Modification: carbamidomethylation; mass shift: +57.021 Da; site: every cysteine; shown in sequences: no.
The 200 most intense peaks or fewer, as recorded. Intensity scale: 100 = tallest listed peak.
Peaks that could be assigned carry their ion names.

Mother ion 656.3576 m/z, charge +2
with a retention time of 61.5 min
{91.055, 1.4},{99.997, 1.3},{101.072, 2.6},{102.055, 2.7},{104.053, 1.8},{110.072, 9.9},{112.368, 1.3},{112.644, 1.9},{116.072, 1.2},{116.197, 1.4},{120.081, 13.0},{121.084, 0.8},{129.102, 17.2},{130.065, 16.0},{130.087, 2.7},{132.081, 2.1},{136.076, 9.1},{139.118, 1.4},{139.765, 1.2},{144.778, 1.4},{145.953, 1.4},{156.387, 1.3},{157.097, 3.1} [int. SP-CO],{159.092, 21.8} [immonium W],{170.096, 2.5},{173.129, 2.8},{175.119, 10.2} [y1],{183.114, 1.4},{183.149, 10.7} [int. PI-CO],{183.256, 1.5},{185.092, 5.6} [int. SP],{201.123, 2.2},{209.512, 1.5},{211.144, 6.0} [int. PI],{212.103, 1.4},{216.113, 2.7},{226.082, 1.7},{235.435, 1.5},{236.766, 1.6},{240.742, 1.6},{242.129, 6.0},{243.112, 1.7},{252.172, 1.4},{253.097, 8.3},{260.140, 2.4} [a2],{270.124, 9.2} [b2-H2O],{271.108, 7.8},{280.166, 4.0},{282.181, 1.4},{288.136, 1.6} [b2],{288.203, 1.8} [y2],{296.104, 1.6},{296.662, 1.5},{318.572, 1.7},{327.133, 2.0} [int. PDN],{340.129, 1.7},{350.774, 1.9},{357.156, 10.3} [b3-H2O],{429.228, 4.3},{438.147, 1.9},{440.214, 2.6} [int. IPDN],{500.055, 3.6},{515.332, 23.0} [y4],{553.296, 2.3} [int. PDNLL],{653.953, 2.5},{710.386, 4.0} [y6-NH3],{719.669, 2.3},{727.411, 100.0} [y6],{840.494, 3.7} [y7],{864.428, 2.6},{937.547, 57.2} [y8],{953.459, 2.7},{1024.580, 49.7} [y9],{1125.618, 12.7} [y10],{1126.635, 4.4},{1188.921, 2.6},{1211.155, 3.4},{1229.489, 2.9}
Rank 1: WTSPIPDNLLR
Conf.: confident, 99%
Modifications: none; Chemical formula: C60H94N16O17; Error: +1.8 ppm; Matched intensity: 64%; Backbone bonds with an ion: 8 of 10; Precursor neutral mass: 1310.701 Da; Stretches of unproven order: P6-D7, N8-L9

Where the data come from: The sample was obtained from Schistosoma mansoni. The sample: material: esophageal fragment; time: adult, 45 days after mouse infection. Proteins were subjected to digestion with trypsin.